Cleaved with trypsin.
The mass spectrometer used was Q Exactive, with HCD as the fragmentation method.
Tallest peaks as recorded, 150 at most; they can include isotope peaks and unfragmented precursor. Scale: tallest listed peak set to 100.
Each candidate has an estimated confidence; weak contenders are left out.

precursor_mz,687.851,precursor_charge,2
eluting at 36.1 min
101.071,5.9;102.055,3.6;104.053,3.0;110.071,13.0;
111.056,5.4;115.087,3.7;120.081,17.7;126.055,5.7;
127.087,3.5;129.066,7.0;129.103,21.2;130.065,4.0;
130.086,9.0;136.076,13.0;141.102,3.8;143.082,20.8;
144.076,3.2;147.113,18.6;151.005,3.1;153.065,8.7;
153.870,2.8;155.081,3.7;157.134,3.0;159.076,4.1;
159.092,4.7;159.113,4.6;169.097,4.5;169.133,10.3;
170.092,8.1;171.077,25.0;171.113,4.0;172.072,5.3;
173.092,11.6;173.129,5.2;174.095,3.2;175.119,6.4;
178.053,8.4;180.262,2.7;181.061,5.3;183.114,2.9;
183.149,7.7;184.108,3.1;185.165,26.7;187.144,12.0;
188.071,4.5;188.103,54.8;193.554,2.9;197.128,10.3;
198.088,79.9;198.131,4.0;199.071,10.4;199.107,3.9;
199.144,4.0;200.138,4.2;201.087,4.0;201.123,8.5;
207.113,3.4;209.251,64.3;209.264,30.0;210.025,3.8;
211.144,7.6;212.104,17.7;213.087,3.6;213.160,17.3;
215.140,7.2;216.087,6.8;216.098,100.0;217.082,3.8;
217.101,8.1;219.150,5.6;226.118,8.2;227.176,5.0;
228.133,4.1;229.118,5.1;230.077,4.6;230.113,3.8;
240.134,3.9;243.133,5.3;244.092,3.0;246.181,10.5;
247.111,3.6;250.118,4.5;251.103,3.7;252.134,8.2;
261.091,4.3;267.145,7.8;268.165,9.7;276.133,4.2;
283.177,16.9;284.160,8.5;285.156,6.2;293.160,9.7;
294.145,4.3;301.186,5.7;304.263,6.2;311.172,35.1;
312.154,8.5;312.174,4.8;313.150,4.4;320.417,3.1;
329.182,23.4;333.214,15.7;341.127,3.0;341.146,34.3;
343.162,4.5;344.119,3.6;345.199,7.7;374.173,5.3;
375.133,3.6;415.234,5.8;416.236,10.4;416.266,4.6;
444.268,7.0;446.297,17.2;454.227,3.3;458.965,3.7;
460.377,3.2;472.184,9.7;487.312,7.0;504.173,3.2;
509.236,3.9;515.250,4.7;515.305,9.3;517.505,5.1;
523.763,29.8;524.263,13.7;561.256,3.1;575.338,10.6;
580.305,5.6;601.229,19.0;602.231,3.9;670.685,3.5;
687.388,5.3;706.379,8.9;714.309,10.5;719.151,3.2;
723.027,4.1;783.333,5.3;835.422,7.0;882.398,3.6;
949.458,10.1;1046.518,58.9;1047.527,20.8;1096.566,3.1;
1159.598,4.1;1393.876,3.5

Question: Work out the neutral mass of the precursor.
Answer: The neutral mass is 1373.687 Da, from (m/z − 1.00728) × 2.

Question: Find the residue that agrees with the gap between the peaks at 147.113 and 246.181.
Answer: The peaks are 99.068 apart, matching valine (V) with residue mass 99.068.

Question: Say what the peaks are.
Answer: 147.113 (y(1)), 246.181 (y(2)), 333.214 (y(3)), 446.297 (y(4)), 575.338 (y(5)), 706.379 (y(6)), 835.422 (y(7)), 949.458 (y(8)), 1046.518 (y(9)), 523.763 (y(9)²⁺), 1159.598 (y(10)), 580.305 (y(10)²⁺), 216.098 (b(2)), 329.182 (b(3)), 129.103 (y(1)-H2O), 130.086 (y(1)-NH3), 515.250 (y(9)-NH3²⁺), 198.088 (b(2)-H2O), 199.071 (b(2)-NH3), 311.172 (b(3)-H2O), 312.154 (b(3)-NH3), 783.333 (b(7)-NH3), 188.103 (a(2)), 301.186 (a(3)), 173.129 (internal-LS-CO), 183.114 (internal-LS-H2O), 183.149 (internal-LP-CO), 184.108 (internal-PN-CO), 187.144 (internal-TL-CO), 197.128 (internal-TL-H2O), 201.123 (internal-LS), 211.144 (internal-LP), 212.104 (internal-PN), 215.140 (internal-TL), 243.133 (internal-EL), 244.092 (internal-NE), 261.091 (internal-EM), 341.146 (internal-PNE), 374.173 (internal-MEL), 375.133 (internal-NEM), 454.227 (internal-LPNE), 472.184 (internal-PNEM), 504.173 (internal-NEME), 601.229 (internal-PNEME), 714.309 (internal-PNEMEL), 102.055 (imm E), 104.053 (imm M), 217.101 (b(2) isotope), 312.174 (b(3)-H2O isotope), 524.263 (y(9)²⁺ isotope), 602.231 (internal-PNEME isotope), 1047.527 (y(9) isotope)

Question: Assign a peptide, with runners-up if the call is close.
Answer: NTLPNEMELSVK
Confidence: 0.99